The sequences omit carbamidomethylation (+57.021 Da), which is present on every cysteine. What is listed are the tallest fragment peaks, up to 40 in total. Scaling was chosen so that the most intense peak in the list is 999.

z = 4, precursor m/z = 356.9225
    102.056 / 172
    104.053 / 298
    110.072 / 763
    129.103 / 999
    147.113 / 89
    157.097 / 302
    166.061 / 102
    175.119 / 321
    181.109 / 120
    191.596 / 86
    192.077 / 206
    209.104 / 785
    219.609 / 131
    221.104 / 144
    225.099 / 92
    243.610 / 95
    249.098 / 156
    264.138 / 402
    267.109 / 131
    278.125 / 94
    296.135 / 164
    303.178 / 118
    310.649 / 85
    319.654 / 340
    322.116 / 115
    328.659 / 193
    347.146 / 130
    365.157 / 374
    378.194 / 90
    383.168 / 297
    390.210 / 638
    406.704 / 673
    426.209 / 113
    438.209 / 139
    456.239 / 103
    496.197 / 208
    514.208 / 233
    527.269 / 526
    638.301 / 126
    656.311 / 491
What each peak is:
| m/z | ion |
|---|---|
| 175.119 | y1 +R |
| 303.178 | y2 +Q |
| 390.210 | y3 +S |
| 527.269 | y4 +H |
| 264.138 | y4++ |
| 656.311 | y5 +E |
| 328.659 | y5++ |
| 378.194 | y6++ +V |
| 406.704 | y7++ +G |
| 456.239 | y8++ +V |
| 209.104 | b2 +AH |
| 296.135 | b3 +S |
| 383.168 | b4 +S |
| 514.208 | b5 +M |
| 638.301 | y5-H2O |
| 319.654 | y5-H2O++ |
| 278.125 | b3-H2O |
| 365.157 | b4-H2O |
| 496.197 | b5-H2O |
| 181.109 | a2 |
| 129.103 | internal VG-CO |
| 157.097 | internal VG |
| 225.099 | internal HS |
| 249.098 | internal EH-H2O |
| 267.109 | internal EH |
| 102.056 | imm E |
| 104.053 | imm M |
| 110.072 | imm H |
Sequence: AHSSMVGVEHSQR
Match probability: 99%
Also possible: none
Modified residues: none
Molecular formula: C57H93N21O20S
Explained intensity: 87%
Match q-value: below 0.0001
Measured neutral mass: 1423.661 Da

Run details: Enzyme: trypsin. Fragmentation method: HCD.